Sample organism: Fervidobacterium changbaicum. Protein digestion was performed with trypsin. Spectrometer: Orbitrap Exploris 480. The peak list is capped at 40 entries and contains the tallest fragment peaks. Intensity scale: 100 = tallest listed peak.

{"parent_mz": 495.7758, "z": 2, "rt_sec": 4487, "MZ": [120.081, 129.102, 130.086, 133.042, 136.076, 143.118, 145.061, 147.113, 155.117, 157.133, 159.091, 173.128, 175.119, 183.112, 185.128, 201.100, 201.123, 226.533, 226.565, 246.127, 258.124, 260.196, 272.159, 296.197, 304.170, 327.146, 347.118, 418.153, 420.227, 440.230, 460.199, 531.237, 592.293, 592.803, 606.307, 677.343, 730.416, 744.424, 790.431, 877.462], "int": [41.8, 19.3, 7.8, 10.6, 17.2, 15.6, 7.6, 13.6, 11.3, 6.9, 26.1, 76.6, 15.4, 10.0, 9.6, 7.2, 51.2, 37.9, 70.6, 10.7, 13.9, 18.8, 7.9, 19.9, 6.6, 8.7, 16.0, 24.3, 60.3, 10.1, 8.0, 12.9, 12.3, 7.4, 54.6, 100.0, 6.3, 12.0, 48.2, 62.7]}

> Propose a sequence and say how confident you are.
* LSIAWC[Carbamidomethyl]LK - firm, 99%

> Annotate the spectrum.
ion	m/z
y1-H2O	129.102
y1-NH3	130.086
immonium C(cam)	133.042
y1	147.113
internal IA-CO	157.133
immonium W	159.091
a2	173.128
b2-H2O	183.112
internal IA	185.128
b2	201.123
internal AW	258.124
y2	260.196
internal SIA	272.159
b3-H2O	296.197
internal WC[Carbamidomethyl]	347.118
internal AWC[Carbamidomethyl]	418.153
y3	420.227
internal WC[Carbamidomethyl]L	460.199
internal IAWC[Carbamidomethyl]	531.237
y4	606.307
y5	677.343
y6	790.431
y7	877.462

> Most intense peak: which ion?
Peak at m/z 677.343, assigned y5: the last 5 residues (AWCLK), charge 1+.

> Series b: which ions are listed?
b2.

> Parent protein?
Aldo/keto reductase (CBS1_02535, A0ABX5QQV1), residues 268 to 275.

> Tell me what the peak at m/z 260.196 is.
mz=260.196; ion=y2; description=the last 2 residues (LK), charge 1+